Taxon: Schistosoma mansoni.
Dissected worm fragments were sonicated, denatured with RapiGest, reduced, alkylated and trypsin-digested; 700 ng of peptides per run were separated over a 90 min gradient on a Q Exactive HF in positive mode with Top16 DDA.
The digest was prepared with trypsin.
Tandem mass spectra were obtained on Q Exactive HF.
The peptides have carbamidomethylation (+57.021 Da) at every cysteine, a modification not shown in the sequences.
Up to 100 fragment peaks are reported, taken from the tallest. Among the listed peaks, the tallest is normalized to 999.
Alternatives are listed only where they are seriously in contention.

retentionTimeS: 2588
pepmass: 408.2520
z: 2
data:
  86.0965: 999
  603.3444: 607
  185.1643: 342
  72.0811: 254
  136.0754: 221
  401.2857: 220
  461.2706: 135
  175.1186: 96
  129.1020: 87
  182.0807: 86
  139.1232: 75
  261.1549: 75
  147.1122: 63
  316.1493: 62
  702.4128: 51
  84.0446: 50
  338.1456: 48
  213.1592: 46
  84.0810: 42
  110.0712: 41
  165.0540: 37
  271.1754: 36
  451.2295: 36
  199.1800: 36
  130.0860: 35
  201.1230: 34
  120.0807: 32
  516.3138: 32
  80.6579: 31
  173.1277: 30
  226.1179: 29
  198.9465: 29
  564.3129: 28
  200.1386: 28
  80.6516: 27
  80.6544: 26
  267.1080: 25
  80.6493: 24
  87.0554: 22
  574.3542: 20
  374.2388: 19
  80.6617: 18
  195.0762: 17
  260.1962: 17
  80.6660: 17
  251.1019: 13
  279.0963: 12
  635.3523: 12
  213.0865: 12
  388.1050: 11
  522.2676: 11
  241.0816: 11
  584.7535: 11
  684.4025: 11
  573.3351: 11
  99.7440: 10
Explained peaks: y1 +R (175.12), y3 +LI (401.29), y4 +D (516.31), y5 +S (603.34), y6 +V (702.41), b2 +LV (213.16), y2-NH3 (271.18), y6-H2O (684.40), a2 (185.16), SDL internal (316.15), imm V (72.08), imm L/I (86.10)
Match: LVSDLIR (98%)
Formula: C36H66N10O11
Calculated monoisotopic mass: 814.4913 Da
Mass error: -2.2 ppm
Explained intensity: 62%
Bonds covered: 5 of 6
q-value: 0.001
Species: Schistosoma mansoni
Measured neutral mass: 814.489 Da